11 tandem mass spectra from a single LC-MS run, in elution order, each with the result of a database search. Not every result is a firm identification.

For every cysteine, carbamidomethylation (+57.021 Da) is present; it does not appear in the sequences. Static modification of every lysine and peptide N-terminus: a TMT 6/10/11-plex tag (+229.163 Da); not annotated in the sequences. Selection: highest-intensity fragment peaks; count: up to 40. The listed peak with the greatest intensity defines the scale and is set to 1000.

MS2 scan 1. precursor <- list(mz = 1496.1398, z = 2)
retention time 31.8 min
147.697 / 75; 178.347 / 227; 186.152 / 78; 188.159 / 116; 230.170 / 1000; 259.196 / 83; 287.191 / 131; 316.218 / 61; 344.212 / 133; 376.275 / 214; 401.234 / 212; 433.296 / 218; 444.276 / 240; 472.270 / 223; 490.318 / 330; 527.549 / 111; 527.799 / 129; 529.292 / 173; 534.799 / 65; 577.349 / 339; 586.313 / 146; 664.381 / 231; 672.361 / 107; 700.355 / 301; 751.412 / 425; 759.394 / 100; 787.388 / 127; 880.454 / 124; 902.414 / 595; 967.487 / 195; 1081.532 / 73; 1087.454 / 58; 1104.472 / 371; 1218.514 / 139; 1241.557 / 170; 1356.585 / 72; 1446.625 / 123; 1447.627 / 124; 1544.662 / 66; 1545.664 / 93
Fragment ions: 376.275 -> y1; 433.296 -> y2; 490.318 -> y3; 577.349 -> y4; 664.381 -> y5; 751.412 -> y6; 880.454 -> y7; 967.487 -> y8; 1081.532 -> y9; 1241.557 -> y10; 1356.585 -> y11; 1544.662 -> y13; 287.191 -> b1; 344.212 -> b2; 401.234 -> b3; 472.270 -> b4; 529.292 -> b5; 586.313 -> b6; 700.355 -> b7; 787.388 -> b8; 902.414 -> b9; 1104.472 -> b11; 1218.514 -> b12; 1446.625 -> b14; 1087.454 -> b11-NH3; 259.196 -> a1; 316.218 -> a2; 444.276 -> a4; 672.361 -> a7; 759.394 -> a8; 230.170 -> cleaved tag; 1447.627 -> b14 M+1; 1545.664 -> y13 M+1
Proposed sequence: GGGAGGNSDSDNIDSTDCNSESSSGGK at M+1
P(correct): 0.65
Alternative assignments: GGGAGGNSDSDNLDSTDCNSESSSGGK at M+1 (0.30)
Mass alone cannot separate the I and L versions.
Measured neutral mass: 2990.265 Da (M+1 peak)

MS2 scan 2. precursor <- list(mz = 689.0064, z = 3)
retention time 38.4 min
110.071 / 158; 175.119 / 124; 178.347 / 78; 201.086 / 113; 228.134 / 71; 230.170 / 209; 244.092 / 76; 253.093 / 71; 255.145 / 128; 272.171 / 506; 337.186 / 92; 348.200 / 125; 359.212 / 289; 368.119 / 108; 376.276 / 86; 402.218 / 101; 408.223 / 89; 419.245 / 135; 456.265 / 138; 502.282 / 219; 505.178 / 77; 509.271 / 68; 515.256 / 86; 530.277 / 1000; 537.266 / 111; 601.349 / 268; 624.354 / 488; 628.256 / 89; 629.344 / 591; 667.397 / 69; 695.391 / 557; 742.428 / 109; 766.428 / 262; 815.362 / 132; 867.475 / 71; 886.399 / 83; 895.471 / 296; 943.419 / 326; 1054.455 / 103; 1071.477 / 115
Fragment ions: 175.119 -> y1; 272.171 -> y2; 515.256 -> y4; 815.362 -> y7; 886.399 -> y8; 943.419 -> y9; 1071.477 -> y10; 359.212 -> b1; 456.265 -> b2; 624.354 -> b4; 695.391 -> b5; 766.428 -> b6; 895.471 -> b7; 255.145 -> y2-NH3; 1054.455 -> y10-NH3; 667.397 -> a5; 867.475 -> a7; 201.086 -> internal AE; 228.134 -> internal VQ; 244.092 -> internal NE; 337.186 -> internal PPAA; 408.223 -> internal PPAAA; 537.266 -> internal PPAAAE; 230.170 -> cleaved tag
Proposed sequence: EPPAAAEVQGAGNENEPR
P(correct): 0.99
Modified residues: only the fixed ones | Chemical formula: C83[13C]4H138N25[15N]O32 | Matched intensity: 58% | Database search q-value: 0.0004 | Organism: Homo sapiens | Measured neutral mass: 2063.997 Da

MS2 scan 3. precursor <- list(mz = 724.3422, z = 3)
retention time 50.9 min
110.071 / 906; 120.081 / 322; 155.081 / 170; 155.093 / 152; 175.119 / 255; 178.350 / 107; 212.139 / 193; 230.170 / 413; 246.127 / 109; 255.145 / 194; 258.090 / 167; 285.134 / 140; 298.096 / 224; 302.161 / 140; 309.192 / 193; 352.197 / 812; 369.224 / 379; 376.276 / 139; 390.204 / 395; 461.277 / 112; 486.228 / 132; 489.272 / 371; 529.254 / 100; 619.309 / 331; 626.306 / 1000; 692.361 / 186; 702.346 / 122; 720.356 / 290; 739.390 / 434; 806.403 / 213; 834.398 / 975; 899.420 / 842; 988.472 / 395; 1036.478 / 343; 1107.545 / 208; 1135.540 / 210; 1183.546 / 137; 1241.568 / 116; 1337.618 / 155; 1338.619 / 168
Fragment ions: no ion series assigned
Proposed sequence: none found
Measured neutral mass: 2170.005 Da

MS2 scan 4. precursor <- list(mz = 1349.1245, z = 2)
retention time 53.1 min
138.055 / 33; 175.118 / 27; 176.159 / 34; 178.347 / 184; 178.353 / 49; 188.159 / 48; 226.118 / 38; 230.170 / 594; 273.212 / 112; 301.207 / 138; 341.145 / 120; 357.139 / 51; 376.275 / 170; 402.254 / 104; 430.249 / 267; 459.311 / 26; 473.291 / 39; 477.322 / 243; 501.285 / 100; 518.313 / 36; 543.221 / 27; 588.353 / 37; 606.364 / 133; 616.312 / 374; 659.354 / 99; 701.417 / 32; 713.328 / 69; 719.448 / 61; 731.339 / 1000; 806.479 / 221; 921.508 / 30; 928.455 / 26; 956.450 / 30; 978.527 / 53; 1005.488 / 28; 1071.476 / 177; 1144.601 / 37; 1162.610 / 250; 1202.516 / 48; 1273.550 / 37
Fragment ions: 376.275 -> y1; 477.322 -> y2; 606.364 -> y3; 719.448 -> y4; 806.479 -> y5; 921.508 -> y6; 978.527 -> y7; 1162.610 -> y9; 301.207 -> b1; 430.249 -> b2; 501.285 -> b3; 616.312 -> b4; 731.339 -> b5; 956.450 -> b7; 1071.476 -> b8; 1202.516 -> b9; 1273.550 -> b10; 459.311 -> y2-H2O; 588.353 -> y3-H2O; 1144.601 -> y9-H2O; 713.328 -> b5-H2O; 273.212 -> a1; 402.254 -> a2; 473.291 -> a3; 928.455 -> a7; 226.118 -> internal PQ; 341.145 -> internal DPQ; 357.139 -> internal PSGD; 543.221 -> internal PQDMA; 230.170 -> cleaved tag
Proposed sequence: AEADDPQDMACTPSGDSLETK at M+1
P(correct): 0.99
Modified residues: only the fixed ones | Chemical formula: C104[13C]8H180N26[15N]2O44S2 | Matched intensity: 89% | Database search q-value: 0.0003 | Measured neutral mass: 2696.234 Da (M+1 peak)

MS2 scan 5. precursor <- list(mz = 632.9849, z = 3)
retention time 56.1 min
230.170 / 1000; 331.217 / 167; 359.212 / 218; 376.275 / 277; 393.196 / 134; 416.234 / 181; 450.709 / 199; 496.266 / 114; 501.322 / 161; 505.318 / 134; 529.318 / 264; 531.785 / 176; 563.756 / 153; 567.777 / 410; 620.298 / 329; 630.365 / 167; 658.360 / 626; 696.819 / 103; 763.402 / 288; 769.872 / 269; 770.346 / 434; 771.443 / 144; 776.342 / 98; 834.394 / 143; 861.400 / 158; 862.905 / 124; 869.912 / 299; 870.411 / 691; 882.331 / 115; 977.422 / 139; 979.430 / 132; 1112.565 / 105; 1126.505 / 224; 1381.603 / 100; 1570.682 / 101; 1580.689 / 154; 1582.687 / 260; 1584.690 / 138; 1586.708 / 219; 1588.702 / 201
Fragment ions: 376.275 -> y1; 505.318 -> y2; 393.196 -> y4 2+; 450.709 -> y5 2+; 1126.505 -> y7; 563.756 -> y7 2+; 620.298 -> y8 2+; 769.872 -> y11 2+; 359.212 -> b1; 416.234 -> b2; 529.318 -> b3; 658.360 -> b4; 771.443 -> b5; 1112.565 -> b8; 331.217 -> a1; 501.322 -> a3; 630.365 -> a4; 230.170 -> cleaved tag
Proposed sequence: EGLELPEDEEEK, carrying a sodium ion in place of a proton (+21.982 Da) at an undetermined site
P(correct): 0.90
Measured neutral mass: 1895.933 Da

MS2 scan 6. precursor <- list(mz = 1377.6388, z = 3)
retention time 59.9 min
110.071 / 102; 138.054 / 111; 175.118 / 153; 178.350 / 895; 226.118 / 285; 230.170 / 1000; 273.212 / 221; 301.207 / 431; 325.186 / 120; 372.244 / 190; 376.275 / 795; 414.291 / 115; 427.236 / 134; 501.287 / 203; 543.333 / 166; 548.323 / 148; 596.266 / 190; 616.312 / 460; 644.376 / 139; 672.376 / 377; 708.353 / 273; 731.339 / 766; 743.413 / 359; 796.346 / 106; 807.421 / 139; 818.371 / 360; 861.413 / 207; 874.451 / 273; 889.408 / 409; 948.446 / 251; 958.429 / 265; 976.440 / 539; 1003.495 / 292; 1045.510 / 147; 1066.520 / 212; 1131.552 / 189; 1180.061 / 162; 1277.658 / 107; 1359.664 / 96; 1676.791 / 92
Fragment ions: 376.275 -> y1; 548.323 -> y3; 708.353 -> y4; 807.421 -> y5; 1066.520 -> y7; 1045.510 -> y16 2+; 1180.061 -> y19 2+; 301.207 -> b1; 372.244 -> b2; 501.287 -> b3; 616.312 -> b4; 731.339 -> b5; 818.371 -> b6; 889.408 -> b7; 976.440 -> b8; 958.429 -> b8-H2O; 273.212 -> a1; 861.413 -> a7; 948.446 -> a8; 226.118 -> internal PGA; 230.170 -> cleaved tag
Proposed sequence: AAEDDSASPPGAASDAEPGDEERPGLQVDCVVCGDK at M+1
P(correct): 0.90
Modified residues: only the fixed ones | Chemical formula: C163[13C]8H271N45[15N]2O67S2 | Matched intensity: 65% | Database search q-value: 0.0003 | Organism: Homo sapiens | Measured neutral mass: 4129.895 Da (M+1 peak)

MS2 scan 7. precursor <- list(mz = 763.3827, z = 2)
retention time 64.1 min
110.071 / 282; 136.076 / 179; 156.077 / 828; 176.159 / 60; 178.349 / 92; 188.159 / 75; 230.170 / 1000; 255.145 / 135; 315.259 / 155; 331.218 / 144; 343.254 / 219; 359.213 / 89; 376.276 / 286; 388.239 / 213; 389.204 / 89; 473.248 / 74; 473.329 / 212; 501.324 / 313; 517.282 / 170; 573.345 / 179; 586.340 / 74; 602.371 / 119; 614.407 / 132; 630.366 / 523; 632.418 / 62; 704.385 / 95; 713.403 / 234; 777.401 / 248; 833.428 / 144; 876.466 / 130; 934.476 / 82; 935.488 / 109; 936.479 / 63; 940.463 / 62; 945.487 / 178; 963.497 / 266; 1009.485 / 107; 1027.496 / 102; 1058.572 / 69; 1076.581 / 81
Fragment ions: 156.077 -> y1; 255.145 -> y2; 1009.485 -> y8; 359.213 -> b1; 517.282 -> b3; 630.366 -> b4; 777.401 -> b5; 940.463 -> b6; 1027.496 -> b7; 945.487 -> y8-CH4SO; 713.403 -> b5-CH4SO; 876.466 -> b6-CH4SO; 963.497 -> b7-CH4SO; 1076.581 -> b8-CH4SO; 331.218 -> a1; 602.371 -> a4; 110.071 -> imm(H); 136.076 -> imm(Y); 230.170 -> cleaved tag
Proposed sequence: ETGLM[+15.9949]YSIMVH
P(correct): 0.99
Modified residues: oxidation on M5 | Chemical formula: C64[13C]4H109N14[15N]O20S2 | Matched intensity: 64% | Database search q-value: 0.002 | Organism: Homo sapiens | Measured neutral mass: 1524.751 Da

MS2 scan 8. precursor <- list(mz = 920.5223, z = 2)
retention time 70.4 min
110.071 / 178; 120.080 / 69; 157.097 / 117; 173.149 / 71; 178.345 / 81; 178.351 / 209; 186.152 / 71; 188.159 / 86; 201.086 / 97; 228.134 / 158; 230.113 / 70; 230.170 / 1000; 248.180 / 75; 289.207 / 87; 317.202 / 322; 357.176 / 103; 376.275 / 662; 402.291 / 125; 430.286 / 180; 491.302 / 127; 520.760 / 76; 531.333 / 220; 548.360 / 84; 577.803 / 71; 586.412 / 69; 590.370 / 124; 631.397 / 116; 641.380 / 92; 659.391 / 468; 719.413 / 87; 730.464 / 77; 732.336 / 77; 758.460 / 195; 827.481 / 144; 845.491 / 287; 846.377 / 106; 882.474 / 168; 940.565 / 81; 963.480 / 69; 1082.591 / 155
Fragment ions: 376.275 -> y1; 491.302 -> y2; 590.370 -> y3; 719.413 -> y4; 882.474 -> y5; 1082.591 -> y7; 317.202 -> b1; 430.286 -> b2; 531.333 -> b3; 659.391 -> b4; 758.460 -> b5; 845.491 -> b6; 641.380 -> b4-H2O; 827.481 -> b6-H2O; 940.565 -> b7-H2O; 289.207 -> a1; 402.291 -> a2; 631.397 -> a4; 730.464 -> a5; 228.134 -> internal QV; 230.113 -> internal TQ; 230.170 -> cleaved tag
Proposed sequence: SITQVSIYEVDK
P(correct): 0.99
Modified residues: only the fixed ones | Chemical formula: C77[13C]8H140N16[15N]2O26 | Matched intensity: 74% | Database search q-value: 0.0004 | Measured neutral mass: 1839.030 Da

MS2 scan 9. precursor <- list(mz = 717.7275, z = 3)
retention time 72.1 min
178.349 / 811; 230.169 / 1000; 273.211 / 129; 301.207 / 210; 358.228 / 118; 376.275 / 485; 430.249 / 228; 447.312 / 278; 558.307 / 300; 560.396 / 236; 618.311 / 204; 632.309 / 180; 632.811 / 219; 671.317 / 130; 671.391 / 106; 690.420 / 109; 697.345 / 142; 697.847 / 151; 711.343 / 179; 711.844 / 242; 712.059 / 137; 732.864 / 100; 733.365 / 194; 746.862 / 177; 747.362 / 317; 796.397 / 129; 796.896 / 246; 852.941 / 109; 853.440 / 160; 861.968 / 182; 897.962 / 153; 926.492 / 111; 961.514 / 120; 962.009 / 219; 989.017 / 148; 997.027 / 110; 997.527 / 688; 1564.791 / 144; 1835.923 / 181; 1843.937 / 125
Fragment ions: 376.275 -> y1; 447.312 -> y2; 560.396 -> y3; 301.207 -> b1; 430.249 -> b2; 558.307 -> b3; 671.391 -> b4; 273.211 -> a1; 712.059 -> prec-NH3 3+; 230.169 -> cleaved tag
Proposed sequence: AEQINQAAGEASAVLAK, carrying a sodium ion in place of a proton (+21.982 Da) at an undetermined site
P(correct): 0.40
Alternative assignments: something unlisted (0.60)
Measured neutral mass: 2150.161 Da

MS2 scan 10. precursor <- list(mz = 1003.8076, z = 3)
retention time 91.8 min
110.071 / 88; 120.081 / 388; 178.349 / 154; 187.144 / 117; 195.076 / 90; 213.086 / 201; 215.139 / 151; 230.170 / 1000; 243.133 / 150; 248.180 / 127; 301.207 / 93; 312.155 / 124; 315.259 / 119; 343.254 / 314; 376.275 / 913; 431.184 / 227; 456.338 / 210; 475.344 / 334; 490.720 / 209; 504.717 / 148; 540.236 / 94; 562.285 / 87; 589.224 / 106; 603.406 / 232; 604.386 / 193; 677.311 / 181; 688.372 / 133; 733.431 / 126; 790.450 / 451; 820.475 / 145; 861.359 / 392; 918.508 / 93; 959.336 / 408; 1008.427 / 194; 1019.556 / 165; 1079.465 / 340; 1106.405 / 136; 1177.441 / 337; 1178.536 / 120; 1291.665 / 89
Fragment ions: 376.275 -> y1; 475.344 -> y2; 604.386 -> y3; 733.431 -> y4; 790.450 -> y5; 918.508 -> y6; 1019.556 -> y7; 301.207 -> b1; 562.285 -> b3; 677.311 -> b4; 959.336 -> b6; 1106.405 -> b7; 1177.441 -> b8; 861.359 -> b6-H3PO4; 1008.427 -> b7-H3PO4; 1079.465 -> b8-H3PO4; 1178.536 -> b9-H3PO4; 187.144 -> internal TL-CO; 215.139 -> internal TL; 243.133 -> internal LE; 120.081 -> imm(F); 230.170 -> cleaved tag
Proposed sequence: ATCDS[+79.9663]DFAVETLELETQGEEVK
P(correct): 0.99
Modified residues: phosphorylation on S5 | Chemical formula: C119[13C]8H204N27[15N]2O50PS | Matched intensity: 69% | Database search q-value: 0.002 | Organism: Homo sapiens | Measured neutral mass: 3008.401 Da

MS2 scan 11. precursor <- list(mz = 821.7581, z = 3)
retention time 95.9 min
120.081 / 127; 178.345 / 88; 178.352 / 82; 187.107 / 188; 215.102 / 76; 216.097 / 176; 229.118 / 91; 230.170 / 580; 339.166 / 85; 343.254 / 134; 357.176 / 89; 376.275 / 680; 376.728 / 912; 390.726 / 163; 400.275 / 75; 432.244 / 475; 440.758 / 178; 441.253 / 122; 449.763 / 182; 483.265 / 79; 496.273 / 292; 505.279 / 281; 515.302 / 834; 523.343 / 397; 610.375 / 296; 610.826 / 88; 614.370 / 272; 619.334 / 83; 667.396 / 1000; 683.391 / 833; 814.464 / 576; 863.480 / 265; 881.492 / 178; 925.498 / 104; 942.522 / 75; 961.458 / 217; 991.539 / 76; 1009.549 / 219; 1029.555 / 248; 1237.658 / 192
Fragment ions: 376.275 -> y1; 523.343 -> y2; 610.375 -> y3; 667.396 -> y4; 814.464 -> y5; 942.522 -> y6; 1029.555 -> y7; 343.254 -> b1; 400.275 -> b2; 515.302 -> b3; 614.370 -> b4; 925.498 -> y6-NH3; 683.391 -> b5-H3PO4; 881.492 -> b7-H3PO4; 961.458 -> b7-H2O; 1009.549 -> b8-H3PO4; 1237.658 -> b10-H3PO4; 187.107 -> internal VS; 215.102 -> internal DV; 216.097 -> internal SQ; 229.118 -> internal ID; 357.176 -> internal QID; 120.081 -> imm(F); 230.170 -> cleaved tag
Proposed sequence: LGDVS[+79.9663]PTQIDVSQFGSFK
P(correct): 0.99
Modified residues: phosphorylation on S5 | Chemical formula: C102[13C]8H174N23[15N]2O36P | Matched intensity: 69% | Organism: Homo sapiens | Measured neutral mass: 2462.252 Da

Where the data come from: The study's record names Homo sapiens and Mus musculus. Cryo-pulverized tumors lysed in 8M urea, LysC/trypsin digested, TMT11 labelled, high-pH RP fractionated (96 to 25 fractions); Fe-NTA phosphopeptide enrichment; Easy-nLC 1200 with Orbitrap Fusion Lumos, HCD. Cleavage enzyme: trypsin. Peptide fragmentation: HCD.